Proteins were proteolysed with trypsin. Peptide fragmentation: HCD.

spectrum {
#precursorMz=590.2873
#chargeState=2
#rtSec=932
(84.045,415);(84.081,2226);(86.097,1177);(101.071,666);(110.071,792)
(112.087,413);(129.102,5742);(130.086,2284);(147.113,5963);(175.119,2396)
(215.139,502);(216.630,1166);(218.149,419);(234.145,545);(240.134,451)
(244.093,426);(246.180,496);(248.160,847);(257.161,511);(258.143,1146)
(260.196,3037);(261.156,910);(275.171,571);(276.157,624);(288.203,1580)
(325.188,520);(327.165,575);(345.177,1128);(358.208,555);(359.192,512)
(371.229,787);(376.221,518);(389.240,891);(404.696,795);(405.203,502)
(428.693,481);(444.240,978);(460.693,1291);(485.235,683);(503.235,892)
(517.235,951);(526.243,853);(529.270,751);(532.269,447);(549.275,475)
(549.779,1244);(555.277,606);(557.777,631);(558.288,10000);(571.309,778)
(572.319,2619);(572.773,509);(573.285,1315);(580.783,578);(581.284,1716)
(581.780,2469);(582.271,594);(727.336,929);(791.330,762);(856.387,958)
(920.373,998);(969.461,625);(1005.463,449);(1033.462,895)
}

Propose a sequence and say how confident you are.
#1 KERDM[Oxidation]DELK | 0.99

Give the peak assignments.
84.05,immonium E-H2O
84.08,immonium K-NH3
86.10,immonium L/I
112.09,immonium R-NH3
129.10,y1-H2O
130.09,y1-NH3
147.11,y1
240.13,b2-H2O
258.14,b2
260.20,y2
371.23,y3-H2O
389.24,y3
460.69,b7^2
517.24,b8^2
526.24,y8^2
529.27,b4
558.29,prec-CH4SO^2
581.28,prec-H2O^2
581.78,prec-NH3^2
727.34,b6-CH4SO
791.33,b6
920.37,b7
969.46,b8-CH4SO
1005.46,a8
1033.46,b8

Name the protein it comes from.
Sodium/potassium-transporting ATPase subunit alpha-1 (Atp1a1, Q8VDN2), residues 28 to 36.

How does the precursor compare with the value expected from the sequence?
The calculated m/z is 590.2873, so the error is -0.1 ppm.

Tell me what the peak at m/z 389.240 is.
The peak at m/z 389.240 is the ion y3, which here means the last 3 residues (ELK), charge 1+.

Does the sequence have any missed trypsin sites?
Yes, 2; the enzyme did not cut after K1 and R3.